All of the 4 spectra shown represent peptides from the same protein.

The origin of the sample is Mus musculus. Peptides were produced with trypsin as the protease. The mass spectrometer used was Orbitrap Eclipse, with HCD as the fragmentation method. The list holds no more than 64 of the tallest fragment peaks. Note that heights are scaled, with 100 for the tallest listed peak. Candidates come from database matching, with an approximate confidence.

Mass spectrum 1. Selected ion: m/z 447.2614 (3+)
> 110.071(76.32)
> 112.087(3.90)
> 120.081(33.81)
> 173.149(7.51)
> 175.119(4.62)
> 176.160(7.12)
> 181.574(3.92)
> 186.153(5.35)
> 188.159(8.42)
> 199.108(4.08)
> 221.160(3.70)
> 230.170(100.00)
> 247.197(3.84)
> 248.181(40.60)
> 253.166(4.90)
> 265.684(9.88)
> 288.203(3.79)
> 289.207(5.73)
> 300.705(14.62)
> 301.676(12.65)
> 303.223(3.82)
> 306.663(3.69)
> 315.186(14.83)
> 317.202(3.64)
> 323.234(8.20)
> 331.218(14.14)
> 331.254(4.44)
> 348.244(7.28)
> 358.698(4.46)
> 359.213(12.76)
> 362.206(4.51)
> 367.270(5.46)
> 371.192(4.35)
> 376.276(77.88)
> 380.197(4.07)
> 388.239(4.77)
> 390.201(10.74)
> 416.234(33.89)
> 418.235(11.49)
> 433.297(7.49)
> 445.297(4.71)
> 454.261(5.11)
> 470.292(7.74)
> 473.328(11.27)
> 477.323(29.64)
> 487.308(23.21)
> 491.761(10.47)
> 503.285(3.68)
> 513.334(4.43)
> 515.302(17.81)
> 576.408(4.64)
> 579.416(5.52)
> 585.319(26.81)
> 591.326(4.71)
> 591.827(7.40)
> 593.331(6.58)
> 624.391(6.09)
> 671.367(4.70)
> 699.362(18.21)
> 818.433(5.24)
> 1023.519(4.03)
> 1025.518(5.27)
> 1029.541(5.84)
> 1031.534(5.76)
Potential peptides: {"(tmt)-TRDNFTK(tmt)": 0.98}
Fragment annotation:
> 110.071(76.32) <none>
> 112.087(3.90) <imm. R-NH3>
> 120.081(33.81) <imm. F>
> 173.149(7.51) <none>
> 175.119(4.62) <none>
> 176.160(7.12) <none>
> 181.574(3.92) <none>
> 186.153(5.35) <none>
> 188.159(8.42) <none>
> 199.108(4.08) <none>
> 221.160(3.70) <none>
> 230.170(100.00) <whole tag>
> 247.197(3.84) <none>
> 248.181(40.60) <none>
> 253.166(4.90) <none>
> 265.684(9.88) <none>
> 288.203(3.79) <none>
> 289.207(5.73) <none>
> 300.705(14.62) <none>
> 301.676(12.65) <b3++>
> 303.223(3.82) <a1>
> 306.663(3.69) <none>
> 315.186(14.83) <none>
> 317.202(3.64) <none>
> 323.234(8.20) <none>
> 331.218(14.14) <b1>
> 331.254(4.44) <none>
> 348.244(7.28) <none>
> 358.698(4.46) <b4++>
> 359.213(12.76) <none>
> 362.206(4.51) <none>
> 367.270(5.46) <none>
> 371.192(4.35) <none>
> 376.276(77.88) <y1>
> 380.197(4.07) <none>
> 388.239(4.77) <none>
> 390.201(10.74) <none>
> 416.234(33.89) <none>
> 418.235(11.49) <none>
> 433.297(7.49) <none>
> 445.297(4.71) <none>
> 454.261(5.11) <none>
> 470.292(7.74) <b2-NH3>
> 473.328(11.27) <none>
> 477.323(29.64) <y2>
> 487.308(23.21) <none>
> 491.761(10.47) <none>
> 503.285(3.68) <none>
> 513.334(4.43) <none>
> 515.302(17.81) <none>
> 576.408(4.64) <none>
> 579.416(5.52) <none>
> 585.319(26.81) <b3-NH3>
> 591.326(4.71) <none>
> 591.827(7.40) <none>
> 593.331(6.58) <none>
> 624.391(6.09) <y3>
> 671.367(4.70) <none>
> 699.362(18.21) <b4-NH3>
> 818.433(5.24) <none>
> 1023.519(4.03) <none>
> 1025.518(5.27) <none>
> 1029.541(5.84) <none>
> 1031.534(5.76) <none>

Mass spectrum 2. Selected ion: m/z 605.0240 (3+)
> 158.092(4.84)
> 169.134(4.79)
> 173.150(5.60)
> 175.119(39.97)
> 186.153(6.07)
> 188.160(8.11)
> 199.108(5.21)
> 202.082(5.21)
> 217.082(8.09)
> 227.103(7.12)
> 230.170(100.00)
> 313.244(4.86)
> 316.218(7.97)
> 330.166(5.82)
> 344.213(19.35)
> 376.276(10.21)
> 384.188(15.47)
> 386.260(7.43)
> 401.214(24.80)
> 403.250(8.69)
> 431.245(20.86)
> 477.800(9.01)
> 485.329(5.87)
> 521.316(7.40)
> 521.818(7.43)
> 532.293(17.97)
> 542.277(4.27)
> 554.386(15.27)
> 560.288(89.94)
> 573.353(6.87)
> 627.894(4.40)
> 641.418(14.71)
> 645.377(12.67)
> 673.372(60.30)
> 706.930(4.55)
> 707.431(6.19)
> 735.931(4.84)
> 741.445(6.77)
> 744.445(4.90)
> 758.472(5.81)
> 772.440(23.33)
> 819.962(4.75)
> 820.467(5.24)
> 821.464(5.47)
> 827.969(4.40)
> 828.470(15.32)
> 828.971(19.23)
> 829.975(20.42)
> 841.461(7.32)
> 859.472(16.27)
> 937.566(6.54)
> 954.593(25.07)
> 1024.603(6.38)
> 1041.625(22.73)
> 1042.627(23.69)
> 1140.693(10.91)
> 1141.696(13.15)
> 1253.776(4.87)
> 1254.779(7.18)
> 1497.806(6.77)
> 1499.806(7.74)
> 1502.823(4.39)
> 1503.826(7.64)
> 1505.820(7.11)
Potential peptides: {"(tmt)-NSELVSPVK(tmt)PER": 0.99}
Fragment annotation:
> 158.092(4.84) <y1-NH3>
> 169.134(4.79) <none>
> 173.150(5.60) <none>
> 175.119(39.97) <y1>
> 186.153(6.07) <none>
> 188.160(8.11) <none>
> 199.108(5.21) <int. PE-CO>
> 202.082(5.21) <none>
> 217.082(8.09) <int. SE>
> 227.103(7.12) <int. PE>
> 230.170(100.00) <whole tag>
> 313.244(4.86) <none>
> 316.218(7.97) <a1>
> 330.166(5.82) <int. SEL>
> 344.213(19.35) <b1>
> 376.276(10.21) <none>
> 384.188(15.47) <y3-NH3>
> 386.260(7.43) <none>
> 401.214(24.80) <y3>
> 403.250(8.69) <a2>
> 431.245(20.86) <b2>
> 477.800(9.01) <y6++>
> 485.329(5.87) <none>
> 521.316(7.40) <y7++>
> 521.818(7.43) <y7++ isotope>
> 532.293(17.97) <a3>
> 542.277(4.27) <b3-H2O>
> 554.386(15.27) <int. PVK(tmt)>
> 560.288(89.94) <b3>
> 573.353(6.87) <none>
> 627.894(4.40) <none>
> 641.418(14.71) <int. SPVK(tmt)>
> 645.377(12.67) <a4>
> 673.372(60.30) <b4>
> 706.930(4.55) <b9++>
> 707.431(6.19) <b9++ isotope>
> 735.931(4.84) <none>
> 741.445(6.77) <y4-NH3>
> 744.445(4.90) <a5>
> 758.472(5.81) <y4>
> 772.440(23.33) <b5>
> 819.962(4.75) <none>
> 820.467(5.24) <none>
> 821.464(5.47) <none>
> 827.969(4.40) <none>
> 828.470(15.32) <none>
> 828.971(19.23) <none>
> 829.975(20.42) <none>
> 841.461(7.32) <b6-H2O>
> 859.472(16.27) <b6>
> 937.566(6.54) <y6-NH3>
> 954.593(25.07) <y6>
> 1024.603(6.38) <y7-NH3>
> 1041.625(22.73) <y7>
> 1042.627(23.69) <y7 isotope>
> 1140.693(10.91) <y8>
> 1141.696(13.15) <y8 isotope>
> 1253.776(4.87) <y9>
> 1254.779(7.18) <y9 isotope>
> 1497.806(6.77) <none>
> 1499.806(7.74) <none>
> 1502.823(4.39) <none>
> 1503.826(7.64) <none>
> 1505.820(7.11) <none>

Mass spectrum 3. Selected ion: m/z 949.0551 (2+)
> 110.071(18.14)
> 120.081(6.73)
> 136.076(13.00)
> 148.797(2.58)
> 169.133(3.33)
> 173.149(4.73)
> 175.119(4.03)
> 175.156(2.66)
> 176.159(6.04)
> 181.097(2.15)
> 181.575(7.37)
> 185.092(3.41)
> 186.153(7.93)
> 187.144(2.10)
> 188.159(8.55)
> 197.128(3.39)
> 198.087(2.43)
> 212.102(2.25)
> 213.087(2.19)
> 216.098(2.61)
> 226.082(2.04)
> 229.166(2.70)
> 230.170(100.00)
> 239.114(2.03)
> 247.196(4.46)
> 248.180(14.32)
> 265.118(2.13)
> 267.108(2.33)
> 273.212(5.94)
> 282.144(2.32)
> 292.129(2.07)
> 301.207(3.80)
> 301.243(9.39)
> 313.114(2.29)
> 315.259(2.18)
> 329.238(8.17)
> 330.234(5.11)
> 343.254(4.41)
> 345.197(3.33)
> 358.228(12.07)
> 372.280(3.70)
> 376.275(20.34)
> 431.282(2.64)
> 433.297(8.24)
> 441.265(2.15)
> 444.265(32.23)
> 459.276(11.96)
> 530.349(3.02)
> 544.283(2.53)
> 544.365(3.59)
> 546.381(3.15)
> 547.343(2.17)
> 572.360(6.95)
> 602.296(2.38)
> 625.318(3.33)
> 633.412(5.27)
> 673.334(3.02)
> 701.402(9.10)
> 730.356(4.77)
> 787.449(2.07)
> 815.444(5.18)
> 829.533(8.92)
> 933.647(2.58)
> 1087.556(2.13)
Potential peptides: {"(tmt)-VDPPTTVEPVSLGK(tmt)": 0.99}
Fragment annotation:
> 110.071(18.14) <none>
> 120.081(6.73) <none>
> 136.076(13.00) <none>
> 148.797(2.58) <none>
> 169.133(3.33) <none>
> 173.149(4.73) <none>
> 175.119(4.03) <none>
> 175.156(2.66) <none>
> 176.159(6.04) <none>
> 181.097(2.15) <none>
> 181.575(7.37) <none>
> 185.092(3.41) <none>
> 186.153(7.93) <none>
> 187.144(2.10) <none>
> 188.159(8.55) <none>
> 197.128(3.39) <none>
> 198.087(2.43) <none>
> 212.102(2.25) <none>
> 213.087(2.19) <none>
> 216.098(2.61) <none>
> 226.082(2.04) <none>
> 229.166(2.70) <none>
> 230.170(100.00) <whole tag>
> 239.114(2.03) <none>
> 247.196(4.46) <none>
> 248.180(14.32) <none>
> 265.118(2.13) <none>
> 267.108(2.33) <none>
> 273.212(5.94) <none>
> 282.144(2.32) <none>
> 292.129(2.07) <none>
> 301.207(3.80) <none>
> 301.243(9.39) <a1>
> 313.114(2.29) <none>
> 315.259(2.18) <none>
> 329.238(8.17) <b1>
> 330.234(5.11) <none>
> 343.254(4.41) <none>
> 345.197(3.33) <none>
> 358.228(12.07) <none>
> 372.280(3.70) <none>
> 376.275(20.34) <y1>
> 431.282(2.64) <none>
> 433.297(8.24) <y2>
> 441.265(2.15) <none>
> 444.265(32.23) <b2>
> 459.276(11.96) <none>
> 530.349(3.02) <none>
> 544.283(2.53) <none>
> 544.365(3.59) <none>
> 546.381(3.15) <y3>
> 547.343(2.17) <none>
> 572.360(6.95) <none>
> 602.296(2.38) <none>
> 625.318(3.33) <int. PPTTVE>
> 633.412(5.27) <y4>
> 673.334(3.02) <none>
> 701.402(9.10) <none>
> 730.356(4.77) <none>
> 787.449(2.07) <none>
> 815.444(5.18) <none>
> 829.533(8.92) <y6>
> 933.647(2.58) <none>
> 1087.556(2.13) <none>

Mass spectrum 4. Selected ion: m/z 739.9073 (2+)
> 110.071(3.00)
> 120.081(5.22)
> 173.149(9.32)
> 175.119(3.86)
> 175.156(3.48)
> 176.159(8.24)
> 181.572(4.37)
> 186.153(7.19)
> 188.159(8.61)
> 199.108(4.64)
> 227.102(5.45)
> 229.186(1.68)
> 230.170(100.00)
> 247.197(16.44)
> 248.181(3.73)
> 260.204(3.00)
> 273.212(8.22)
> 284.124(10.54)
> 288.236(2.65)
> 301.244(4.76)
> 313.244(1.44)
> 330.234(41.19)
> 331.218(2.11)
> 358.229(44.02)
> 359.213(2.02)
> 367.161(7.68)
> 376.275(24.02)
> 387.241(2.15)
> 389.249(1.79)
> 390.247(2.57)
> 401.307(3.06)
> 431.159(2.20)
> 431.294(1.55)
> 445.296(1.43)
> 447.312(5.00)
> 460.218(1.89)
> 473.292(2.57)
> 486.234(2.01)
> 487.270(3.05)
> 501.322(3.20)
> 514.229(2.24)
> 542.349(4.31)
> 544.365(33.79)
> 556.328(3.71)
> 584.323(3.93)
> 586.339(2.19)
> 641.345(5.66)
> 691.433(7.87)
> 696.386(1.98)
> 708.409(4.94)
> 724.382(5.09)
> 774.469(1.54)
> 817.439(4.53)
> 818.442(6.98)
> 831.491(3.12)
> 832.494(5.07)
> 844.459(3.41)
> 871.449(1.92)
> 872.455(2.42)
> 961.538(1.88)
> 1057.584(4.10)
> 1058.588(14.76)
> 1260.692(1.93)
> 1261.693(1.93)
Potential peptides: {"(tmt)-QPEGM(ox)FPAK(tmt)": 0.99}
Fragment annotation:
> 110.071(3.00) <none>
> 120.081(5.22) <imm. F>
> 173.149(9.32) <none>
> 175.119(3.86) <none>
> 175.156(3.48) <none>
> 176.159(8.24) <none>
> 181.572(4.37) <none>
> 186.153(7.19) <none>
> 188.159(8.61) <none>
> 199.108(4.64) <none>
> 227.102(5.45) <none>
> 229.186(1.68) <none>
> 230.170(100.00) <whole tag>
> 247.197(16.44) <none>
> 248.181(3.73) <none>
> 260.204(3.00) <none>
> 273.212(8.22) <none>
> 284.124(10.54) <int. PEG>
> 288.236(2.65) <none>
> 301.244(4.76) <none>
> 313.244(1.44) <none>
> 330.234(41.19) <a1>
> 331.218(2.11) <none>
> 358.229(44.02) <b1>
> 359.213(2.02) <none>
> 367.161(7.68) <none>
> 376.275(24.02) <y1>
> 387.241(2.15) <none>
> 389.249(1.79) <none>
> 390.247(2.57) <none>
> 401.307(3.06) <none>
> 431.159(2.20) <int. PEGM(ox)>
> 431.294(1.55) <none>
> 445.296(1.43) <none>
> 447.312(5.00) <y2>
> 460.218(1.89) <none>
> 473.292(2.57) <none>
> 486.234(2.01) <none>
> 487.270(3.05) <none>
> 501.322(3.20) <none>
> 514.229(2.24) <none>
> 542.349(4.31) <none>
> 544.365(33.79) <y3>
> 556.328(3.71) <a3>
> 584.323(3.93) <b3>
> 586.339(2.19) <none>
> 641.345(5.66) <b4>
> 691.433(7.87) <y4>
> 696.386(1.98) <none>
> 708.409(4.94) <none>
> 724.382(5.09) <b5-CH4SO>
> 774.469(1.54) <y5-CH4SO>
> 817.439(4.53) <none>
> 818.442(6.98) <none>
> 831.491(3.12) <y6-CH4SO>
> 832.494(5.07) <none>
> 844.459(3.41) <none>
> 871.449(1.92) <b6-CH4SO>
> 872.455(2.42) <none>
> 961.538(1.88) <none>
> 1057.584(4.10) <y8-CH4SO>
> 1058.588(14.76) <none>
> 1260.692(1.93) <none>
> 1261.693(1.93) <none>

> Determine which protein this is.
G protein-regulated inducer of neurite outgrowth 1 (Gprin1, Q3UNH4).

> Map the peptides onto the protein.
QPEGMFPAK (334-342), NSELVSPVKPER (364-375), VDPPTTVEPVSLGK (602-615), TRDNFTK (705-711).

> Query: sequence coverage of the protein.
The covered part amounts to 42 of 932 residues (5%).